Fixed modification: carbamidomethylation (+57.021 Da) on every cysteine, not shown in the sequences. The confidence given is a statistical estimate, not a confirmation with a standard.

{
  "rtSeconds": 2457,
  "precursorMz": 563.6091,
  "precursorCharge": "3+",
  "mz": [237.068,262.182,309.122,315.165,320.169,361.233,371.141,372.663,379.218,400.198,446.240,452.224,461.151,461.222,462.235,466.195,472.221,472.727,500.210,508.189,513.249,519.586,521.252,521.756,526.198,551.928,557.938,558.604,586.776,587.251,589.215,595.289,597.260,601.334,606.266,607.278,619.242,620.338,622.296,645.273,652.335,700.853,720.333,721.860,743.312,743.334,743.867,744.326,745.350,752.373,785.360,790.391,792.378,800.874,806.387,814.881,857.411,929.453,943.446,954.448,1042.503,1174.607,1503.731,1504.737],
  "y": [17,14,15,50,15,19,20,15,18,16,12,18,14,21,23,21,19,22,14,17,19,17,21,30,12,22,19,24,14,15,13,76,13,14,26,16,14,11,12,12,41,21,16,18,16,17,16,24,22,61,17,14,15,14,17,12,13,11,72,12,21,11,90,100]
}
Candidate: ANSNIFVSIHCNANK (prob. 99%)
Modifications: only the fixed ones
Precursor mass error: -2.7 ppm
Share of listed intensity explained: 49%
Backbone bonds with an ion: 7 of 14
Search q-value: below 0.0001
Neutral mass: 1687.805 Da
Interpreted peaks:
315.165  y3-NH3
446.240  y4
462.235  int(SNIF)
472.221  y8(2+)
472.727  y8(2+) 13C
513.249  y9-NH3(2+)
521.756  y9(2+)
557.938  precursor-NH3(3+)
586.776  y10-NH3(2+)
595.289  y10(2+)
606.266  y5
622.296  b11(2+)
743.334  y6
743.867  y13-NH3(2+)
752.373  y13(2+)
800.874  y14-NH3(2+)
943.446  y8
1042.503  y9
1503.731  y13
1504.737  y13 13C

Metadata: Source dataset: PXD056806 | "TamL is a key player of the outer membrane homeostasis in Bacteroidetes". The origin of the sample is Flavobacterium johnsoniae. Conditions of this sample: medium: CYE medium. The proteins were cleaved with trypsin. The spectra were recorded on timsTOF Pro.